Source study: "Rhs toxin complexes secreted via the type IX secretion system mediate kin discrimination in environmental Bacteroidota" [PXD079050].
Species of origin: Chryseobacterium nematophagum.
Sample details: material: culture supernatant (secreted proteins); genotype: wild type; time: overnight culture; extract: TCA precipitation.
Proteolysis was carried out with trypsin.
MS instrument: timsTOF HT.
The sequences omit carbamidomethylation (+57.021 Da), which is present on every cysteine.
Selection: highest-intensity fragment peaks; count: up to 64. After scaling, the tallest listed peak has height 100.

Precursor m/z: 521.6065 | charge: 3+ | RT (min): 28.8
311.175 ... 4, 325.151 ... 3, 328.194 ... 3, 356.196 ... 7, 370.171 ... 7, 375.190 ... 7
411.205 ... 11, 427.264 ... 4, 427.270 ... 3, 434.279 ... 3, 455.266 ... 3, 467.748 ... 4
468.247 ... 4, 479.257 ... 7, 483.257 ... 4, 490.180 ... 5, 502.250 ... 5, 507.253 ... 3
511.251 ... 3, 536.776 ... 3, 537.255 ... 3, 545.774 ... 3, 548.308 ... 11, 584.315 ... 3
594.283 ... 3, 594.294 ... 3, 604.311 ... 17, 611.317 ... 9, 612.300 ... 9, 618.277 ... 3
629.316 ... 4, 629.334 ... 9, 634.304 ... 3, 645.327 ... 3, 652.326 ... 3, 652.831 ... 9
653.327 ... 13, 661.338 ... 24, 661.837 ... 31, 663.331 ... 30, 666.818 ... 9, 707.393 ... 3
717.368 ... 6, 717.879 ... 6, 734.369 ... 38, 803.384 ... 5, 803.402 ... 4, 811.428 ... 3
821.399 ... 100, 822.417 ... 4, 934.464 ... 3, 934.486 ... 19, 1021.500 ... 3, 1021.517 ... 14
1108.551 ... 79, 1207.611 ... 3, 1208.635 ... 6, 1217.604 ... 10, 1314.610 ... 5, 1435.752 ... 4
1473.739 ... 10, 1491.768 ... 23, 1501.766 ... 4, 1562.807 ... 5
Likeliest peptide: AGLNVSSISADDTKGK
Estimated confidence: 99%
Alternative assignments: none found
Calculated monoisotopic mass: 1561.7948 Da; Precursor error: +1.9 ppm; Cleavages seen: 11 of 15; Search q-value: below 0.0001; Stretches of unproven order: D12-K16
Fragment matches: 548.308 y5, 663.331 y6, 734.369 y7, 821.399 y8, 411.205 y8(2+), 934.486 y9, 467.748 y9(2+), 1021.517 y10, 1108.551 y11, 1207.611 y12, 604.311 y12(2+), 661.338 y13(2+), 717.879 y14(2+), 1491.768 y15, 356.196 b4, 455.266 b5, 629.334 b7, 645.327 y6-H2O, 803.384 y8-H2O, 502.250 y10-H2O(2+), 545.774 y11-H2O(2+), 652.326 y13-H2O(2+), 652.831 y13-NH3(2+), 1473.739 y15-H2O, 611.317 b7-H2O, 612.300 b7-NH3, 811.428 b9-H2O, 427.270 a5, 1562.807 prec, 375.190 SSIS internal, 468.247 y9(2+)+i, 653.327 y13-NH3(2+)+i, 661.837 y13(2+)+i